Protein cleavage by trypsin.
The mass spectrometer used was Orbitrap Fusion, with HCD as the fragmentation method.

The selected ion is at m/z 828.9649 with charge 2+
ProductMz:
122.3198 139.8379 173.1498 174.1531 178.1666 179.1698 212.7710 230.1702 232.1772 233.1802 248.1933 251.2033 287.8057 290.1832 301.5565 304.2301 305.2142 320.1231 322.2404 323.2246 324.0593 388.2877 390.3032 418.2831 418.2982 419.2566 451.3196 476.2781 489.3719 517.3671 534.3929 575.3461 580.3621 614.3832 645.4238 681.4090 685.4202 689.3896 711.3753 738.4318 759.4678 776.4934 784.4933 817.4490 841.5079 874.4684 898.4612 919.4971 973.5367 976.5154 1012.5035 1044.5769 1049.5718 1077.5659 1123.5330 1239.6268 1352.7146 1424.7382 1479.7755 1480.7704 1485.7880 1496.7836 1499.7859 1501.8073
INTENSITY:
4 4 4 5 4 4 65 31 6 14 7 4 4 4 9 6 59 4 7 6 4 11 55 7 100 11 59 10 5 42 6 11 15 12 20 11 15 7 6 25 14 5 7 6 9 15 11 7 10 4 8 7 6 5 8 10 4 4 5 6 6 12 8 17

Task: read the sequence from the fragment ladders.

Precursor record: m/z 828.9649 | charge 2+ | neutral mass 1655.915 Da.

y ladder, starting at 19.018 for water plus a proton, read from the C-terminus:
y1 451.3196: +432.3018 = K(+304.21)
y2 580.3621: +129.0425 = E
y3 681.4090: +101.0469 = T
y4 738.4318: +57.0228 = G
y5 898.4612: +160.0294 = C(+57.02)
y6 1012.5035: +114.0423 = N
y8 1239.6268: +227.1233 = maybe A + R, or L/I + N, or Q + V; order not shown
Interval from the last y ion to the full peptide (MH+): 417.30 = L/I with the terminal +304.21

From a start of one proton (1.007), the b ions read from the N-terminal end:
b1 418.2982: +417.2909 = L/I with the terminal +304.21
b2 517.3671: +99.0689 = V
b3 645.4238: +128.0567 = Q
b4 759.4678: +114.0440 = N
b5 919.4971: +160.0293 = C(+57.02)
b6 976.5154: +57.0183 = G
b7 1077.5659: +101.0505 = T
Going from the last b ion to the whole peptide (MH+ minus water): 561.35 = maybe E + K(+304.21); order not shown

The matched sequence, (tmtpro)-IVQNC(cam)GTEK(tmtpro), has a theoretical mass of 1655.916 Da. The masses do not tell L from I, so that choice is not read from the ladders.

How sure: firm
Peak annotations:
y_1 451.3196
y_2 580.3621
y_3 681.4090
y_4 738.4318
y_5 898.4612
y_6 1012.5035
y_8 1239.6268
b_1 418.2982
b_2 517.3671
b_3 645.4238
b_4 759.4678
b_5 919.4971
b_6 976.5154
b_7 1077.5659
y_7-NH3 1123.5330
a_1 390.3032
a_2 489.3719
a_7 1049.5718
cleaved tag 305.2142